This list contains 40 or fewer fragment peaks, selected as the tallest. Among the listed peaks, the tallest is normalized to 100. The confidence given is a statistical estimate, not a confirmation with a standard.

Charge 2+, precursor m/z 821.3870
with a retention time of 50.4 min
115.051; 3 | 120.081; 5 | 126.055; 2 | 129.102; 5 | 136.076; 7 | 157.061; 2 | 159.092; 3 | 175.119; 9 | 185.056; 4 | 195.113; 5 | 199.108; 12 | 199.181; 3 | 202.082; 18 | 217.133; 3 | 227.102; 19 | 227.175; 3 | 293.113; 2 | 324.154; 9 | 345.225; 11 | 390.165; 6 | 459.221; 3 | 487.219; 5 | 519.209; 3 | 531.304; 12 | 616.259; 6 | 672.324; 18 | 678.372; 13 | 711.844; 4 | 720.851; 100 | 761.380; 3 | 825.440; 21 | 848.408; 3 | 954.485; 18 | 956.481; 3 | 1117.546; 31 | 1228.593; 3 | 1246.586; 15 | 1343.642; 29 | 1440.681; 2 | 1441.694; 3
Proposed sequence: SNPPEYEFFWGLR - 0.99
Modified residues: none
Share of listed intensity explained: 90%
Bond coverage: 10 of 12
Protein match: Melanoma-associated antigen D2 (MAGED2, Q9UNF1)
Protein's organism: Homo sapiens
Precursor neutral mass: 1640.759 Da
Annotated peaks:
115.051; 3 (none) | 120.081; 5 (immonium F) | 126.055; 2 (none) | 129.102; 5 (none) | 136.076; 7 (immonium Y) | 157.061; 2 (none) | 159.092; 3 (immonium W) | 175.119; 9 (y1) | 185.056; 4 (b2-NH3) | 195.113; 5 (internal-PP) | 199.108; 12 (internal-PE-CO) | 199.181; 3 (none) | 202.082; 18 (b2) | 217.133; 3 (none) | 227.102; 19 (internal-PE) | 227.175; 3 (none) | 293.113; 2 (internal-EY) | 324.154; 9 (internal-PPE) | 345.225; 11 (y3) | 390.165; 6 (internal-PEY) | 459.221; 3 (none) | 487.219; 5 (internal-PPEY) | 519.209; 3 (internal-PEYE) | 531.304; 12 (y4) | 616.259; 6 (internal-PPEYE) | 672.324; 18 (y10²⁺) | 678.372; 13 (y5) | 711.844; 4 (y11-H2O²⁺) | 720.851; 100 (y11²⁺) | 761.380; 3 (none) | 825.440; 21 (y6) | 848.408; 3 (none) | 954.485; 18 (y7) | 956.481; 3 (none) | 1117.546; 31 (y8) | 1228.593; 3 (none) | 1246.586; 15 (y9) | 1343.642; 29 (y10) | 1440.681; 2 (none) | 1441.694; 3 (none)

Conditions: Species of origin: Homo sapiens. Frag. method: HCD.